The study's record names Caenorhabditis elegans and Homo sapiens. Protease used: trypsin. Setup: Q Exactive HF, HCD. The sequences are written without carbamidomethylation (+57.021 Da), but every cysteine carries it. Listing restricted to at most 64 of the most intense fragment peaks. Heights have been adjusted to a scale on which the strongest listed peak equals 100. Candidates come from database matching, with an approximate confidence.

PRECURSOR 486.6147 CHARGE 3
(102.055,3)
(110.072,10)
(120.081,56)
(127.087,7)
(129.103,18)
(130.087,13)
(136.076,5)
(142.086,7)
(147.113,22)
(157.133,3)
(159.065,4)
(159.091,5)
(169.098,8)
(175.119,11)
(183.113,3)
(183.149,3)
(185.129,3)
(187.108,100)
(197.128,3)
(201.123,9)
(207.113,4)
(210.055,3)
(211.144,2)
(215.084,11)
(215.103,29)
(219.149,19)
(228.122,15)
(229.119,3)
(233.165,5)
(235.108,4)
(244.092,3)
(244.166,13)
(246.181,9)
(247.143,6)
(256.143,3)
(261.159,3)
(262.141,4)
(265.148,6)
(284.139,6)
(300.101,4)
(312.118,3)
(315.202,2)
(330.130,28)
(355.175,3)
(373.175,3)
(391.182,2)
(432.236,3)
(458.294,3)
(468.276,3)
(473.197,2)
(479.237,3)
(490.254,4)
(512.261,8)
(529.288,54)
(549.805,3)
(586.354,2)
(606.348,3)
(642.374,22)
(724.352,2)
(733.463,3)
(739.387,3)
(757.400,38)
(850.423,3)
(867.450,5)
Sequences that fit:
1. VFLNNHLQFVVK (probable)
Formula: C70H108N18O16
Error: +2.2 ppm
Intensity explained: 25%
Bonds covered: 5 of 11
Protein match: Transmembrane 9 superfamily member (CELE_ZK858.6, B3WFW5)
Protein positions: 201-212
Precursor neutral mass: 1456.822 Da
Ion assignments: H immonium at 110.072 | F immonium at 120.081 | y1-H2O at 129.103 | y1-NH3 at 130.087 | y1 at 147.113 | a2 at 219.149 | y2 at 246.181 | b2 at 247.143 | int. LNNH at 479.237 | y9²⁺ at 549.805 | y10²⁺ at 606.348 | y6 at 733.463
Likely co-fragmented peptide: DVDLPWAR (2+, m/z 486.25): y1 at 175.119 | b2 at 215.103 | b3 at 330.130 | y3 at 432.236 | y4 at 529.288 | y5 at 642.374 | y6 at 757.400